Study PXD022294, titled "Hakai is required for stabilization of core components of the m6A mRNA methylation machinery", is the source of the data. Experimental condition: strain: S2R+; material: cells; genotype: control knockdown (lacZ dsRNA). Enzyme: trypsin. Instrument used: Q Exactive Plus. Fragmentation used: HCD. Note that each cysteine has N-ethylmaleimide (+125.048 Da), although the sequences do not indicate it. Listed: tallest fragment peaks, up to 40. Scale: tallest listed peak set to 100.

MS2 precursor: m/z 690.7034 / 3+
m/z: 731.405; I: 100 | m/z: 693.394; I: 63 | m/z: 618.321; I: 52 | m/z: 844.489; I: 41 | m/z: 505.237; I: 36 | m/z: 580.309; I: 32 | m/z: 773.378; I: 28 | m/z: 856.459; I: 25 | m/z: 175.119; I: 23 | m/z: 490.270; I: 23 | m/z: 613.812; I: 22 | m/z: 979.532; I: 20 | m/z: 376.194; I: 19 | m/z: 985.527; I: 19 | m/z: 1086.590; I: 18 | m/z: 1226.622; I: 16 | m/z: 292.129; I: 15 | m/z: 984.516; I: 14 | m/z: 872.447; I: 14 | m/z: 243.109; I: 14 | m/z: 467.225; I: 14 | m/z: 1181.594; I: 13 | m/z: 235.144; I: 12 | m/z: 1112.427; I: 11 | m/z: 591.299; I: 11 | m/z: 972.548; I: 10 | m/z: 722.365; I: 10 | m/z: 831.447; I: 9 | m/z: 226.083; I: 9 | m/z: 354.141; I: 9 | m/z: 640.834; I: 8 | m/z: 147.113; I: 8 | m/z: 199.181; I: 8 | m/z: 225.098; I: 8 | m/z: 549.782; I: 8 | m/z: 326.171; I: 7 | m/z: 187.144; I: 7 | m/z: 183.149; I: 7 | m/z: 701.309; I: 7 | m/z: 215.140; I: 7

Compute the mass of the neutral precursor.
With 1.00728 as the proton mass, (m/z − 1.00728) × 3 = 2069.088 Da.

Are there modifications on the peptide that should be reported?
None to report.

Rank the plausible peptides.
HSELLLYQNQILIESNR
P(correct): 99%

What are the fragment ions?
[(731.405, "y6+"), (693.394, "b6+"), (618.321, "y5+"), (844.489, "y7+"), (505.237, "y4+"), (580.309, "b5+"), (856.459, "b7+"), (175.119, "y1+"), (613.812, "b10++"), (376.194, "y3+"), (1086.590, "y9+"), (1226.622, "b10+"), (292.129, "int. YQ"), (984.516, "b8+"), (243.109, "int. QN"), (467.225, "b4+"), (972.548, "y8+"), (354.141, "b3+"), (225.098, "b2+"), (549.782, "b9++")]